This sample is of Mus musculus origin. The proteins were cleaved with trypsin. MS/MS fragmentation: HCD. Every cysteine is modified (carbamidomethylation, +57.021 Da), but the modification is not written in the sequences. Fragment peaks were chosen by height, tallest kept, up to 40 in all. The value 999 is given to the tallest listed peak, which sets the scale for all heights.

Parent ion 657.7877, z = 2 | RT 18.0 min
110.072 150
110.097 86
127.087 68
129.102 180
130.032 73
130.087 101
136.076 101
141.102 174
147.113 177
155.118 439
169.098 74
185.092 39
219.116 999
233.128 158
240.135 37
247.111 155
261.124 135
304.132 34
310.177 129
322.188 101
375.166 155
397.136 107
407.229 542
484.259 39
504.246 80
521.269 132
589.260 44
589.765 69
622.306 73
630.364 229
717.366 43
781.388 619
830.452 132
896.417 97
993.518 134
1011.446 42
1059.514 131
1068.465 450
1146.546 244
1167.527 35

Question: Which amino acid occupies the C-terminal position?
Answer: Lysine, written K.

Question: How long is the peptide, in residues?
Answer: 11 amino acid residues.

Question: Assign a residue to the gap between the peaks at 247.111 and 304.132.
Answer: Delta = 57.021; match: glycine (G) (residue mass 57.021).

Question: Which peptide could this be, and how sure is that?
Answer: M[+15.9949]VGDDPYNPYK
Conf.: 0.99

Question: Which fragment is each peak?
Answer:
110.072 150 ?
110.097 86 ?
127.087 68 ?
129.102 180 y1-H2O
130.032 73 ?
130.087 101 y1-NH3
136.076 101 imm(Y)
141.102 174 ?
147.113 177 y1
155.118 439 ?
169.098 74 ?
185.092 39 ?
219.116 999 a2
233.128 158 PY-CO internal
240.135 37 b3-CH4SO
247.111 155 b2
261.124 135 PY internal
304.132 34 b3
310.177 129 y2
322.188 101 ?
375.166 155 PYN internal
397.136 107 ?
407.229 542 y3
484.259 39 ?
504.246 80 y4-NH3
521.269 132 y4
589.260 44 ?
589.765 69 ?
622.306 73 ?
630.364 229 ?
717.366 43 ?
781.388 619 y6
830.452 132 ?
896.417 97 y7
993.518 134 ?
1011.446 42 y8
1059.514 131 ?
1068.465 450 y9
1146.546 244 ?
1167.527 35 y10

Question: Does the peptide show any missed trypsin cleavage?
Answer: Missed cleavages: none.

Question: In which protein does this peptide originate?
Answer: Protein-lysine 6-oxidase (Lox, P28301), residues 160 to 170.